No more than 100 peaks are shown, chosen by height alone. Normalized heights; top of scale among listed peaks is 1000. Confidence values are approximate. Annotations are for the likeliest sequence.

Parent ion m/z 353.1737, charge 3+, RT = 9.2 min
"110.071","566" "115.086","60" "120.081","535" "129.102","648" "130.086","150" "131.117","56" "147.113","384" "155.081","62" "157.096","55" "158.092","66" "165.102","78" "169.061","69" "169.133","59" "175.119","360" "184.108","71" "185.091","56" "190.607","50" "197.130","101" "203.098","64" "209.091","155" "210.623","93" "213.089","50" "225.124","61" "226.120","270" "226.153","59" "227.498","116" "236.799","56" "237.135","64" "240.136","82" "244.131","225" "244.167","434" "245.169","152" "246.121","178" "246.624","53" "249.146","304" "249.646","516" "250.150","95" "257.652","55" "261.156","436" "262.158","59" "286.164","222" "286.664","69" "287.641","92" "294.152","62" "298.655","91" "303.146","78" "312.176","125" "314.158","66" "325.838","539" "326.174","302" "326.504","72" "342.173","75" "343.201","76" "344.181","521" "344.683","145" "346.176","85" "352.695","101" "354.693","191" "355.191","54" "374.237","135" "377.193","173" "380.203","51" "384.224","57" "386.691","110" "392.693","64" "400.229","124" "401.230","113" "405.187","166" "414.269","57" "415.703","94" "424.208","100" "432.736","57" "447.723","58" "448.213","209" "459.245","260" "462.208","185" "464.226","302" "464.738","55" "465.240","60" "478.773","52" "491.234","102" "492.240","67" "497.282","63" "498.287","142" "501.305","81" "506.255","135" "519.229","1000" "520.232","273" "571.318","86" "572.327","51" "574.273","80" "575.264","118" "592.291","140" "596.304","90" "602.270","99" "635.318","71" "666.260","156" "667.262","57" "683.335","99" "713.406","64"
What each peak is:
147.11 y(1) +K
261.16 y(2) +N
374.24 y(3) +I
635.32 y(6) +GGM(ox)
386.69 y(7)^2 +H
464.74 y(9)^2 +GV
129.10 y(1)-H2O
130.09 y(1)-NH3
244.13 y(2)-NH3
571.32 y(6)-CH4SO
354.69 y(7)-CH4SO^2
432.74 y(9)-CH4SO^2
169.06 b(2)-H2O
405.19 b(4)-H2O
203.10 b(4)-H2O^2
462.21 b(5)-H2O
519.23 b(6)-H2O
666.26 b(7)-H2O
110.07 immonium H
262.16 y(2) 13C
355.19 y(7)-CH4SO^2 13C
465.24 y(9)^2 13C
520.23 b(6)-H2O 13C
667.26 b(7)-H2O 13C
Rank 1: EGVHGGM(ox)INK - 99%
Elemental formula: C43H72N14O15S; Calculated monoisotopic mass: 1056.5022 Da; Observed mass: 1056.499 Da; Order not fixed by the main ion series: G2-V3, G5-M7

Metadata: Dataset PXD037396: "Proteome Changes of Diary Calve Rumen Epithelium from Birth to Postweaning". Origin (species): Bos taurus. Experimental condition: strain: Holstein; material: rumen epithelium. Peptides were generated by digestion with trypsin. Acquisition: HCD on Q Exactive HF.